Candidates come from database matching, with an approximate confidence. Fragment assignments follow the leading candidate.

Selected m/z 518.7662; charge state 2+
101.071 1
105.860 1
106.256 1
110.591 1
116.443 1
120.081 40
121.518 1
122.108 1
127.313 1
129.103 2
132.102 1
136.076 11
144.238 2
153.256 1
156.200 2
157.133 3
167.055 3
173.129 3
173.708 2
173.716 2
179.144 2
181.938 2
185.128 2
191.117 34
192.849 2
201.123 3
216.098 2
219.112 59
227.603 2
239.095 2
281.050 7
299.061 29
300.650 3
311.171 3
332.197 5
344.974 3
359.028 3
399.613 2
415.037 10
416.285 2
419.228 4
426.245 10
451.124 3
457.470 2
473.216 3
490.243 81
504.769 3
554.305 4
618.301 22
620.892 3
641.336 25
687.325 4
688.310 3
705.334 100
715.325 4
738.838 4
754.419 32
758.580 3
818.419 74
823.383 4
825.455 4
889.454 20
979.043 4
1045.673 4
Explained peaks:
mz,ion
490.24,y4
618.30,y5
705.33,y6
818.42,y7
889.45,y8
219.11,b2
332.20,b3
419.23,b4
426.25,y4-CH4SO
473.22,y4-NH3
554.31,y5-CH4SO
641.34,y6-CH4SO
687.33,y6-H2O
688.31,y6-NH3
754.42,y7-CH4SO
825.46,y8-CH4SO
191.12,a2
157.13,int AL-CO
173.13,int LS-CO
185.13,int AL
201.12,int LS
216.10,int SQ
101.07,imm Q
120.08,imm F
ID: FALSQPRAM[+15.9949], 98%
Mods: oxidation on M9
Molecular formula: C45H73N13O13S
Error: +0.7 ppm
Share of listed intensity explained: 80%
Backbone bonds with an ion: 5 of 8
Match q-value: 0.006
Protein: Nuclear receptor coactivator 3 (NCOA3, Q9Y6Q9)
Position in protein: 227-235
Observed mass: 1035.518 Da
Residues whose order the peaks leave open: P6-M9

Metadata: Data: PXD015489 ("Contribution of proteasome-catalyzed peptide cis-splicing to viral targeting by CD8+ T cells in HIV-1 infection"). The analysed material came from Homo sapiens. Cells lysed, HLA-I complexes immunoprecipitated with W6/32, peptides acid-eluted, RP-HPLC fractionated (odd/even pools without beta2-microglobulin), label-free LC-MS/MS on Orbitrap Fusion Lumos with de novo sequencing. Sample conditions: strain: CD4.221 HLA-C*03:03 transfectant; material: B cell line cells; treatment: HIV-1 NL4-3 infection; extract: HLA class I-bound peptides (W6/32 immunoprecipitation). Enzyme field: none; sample not digested. Data acquired on Orbitrap Fusion Lumos.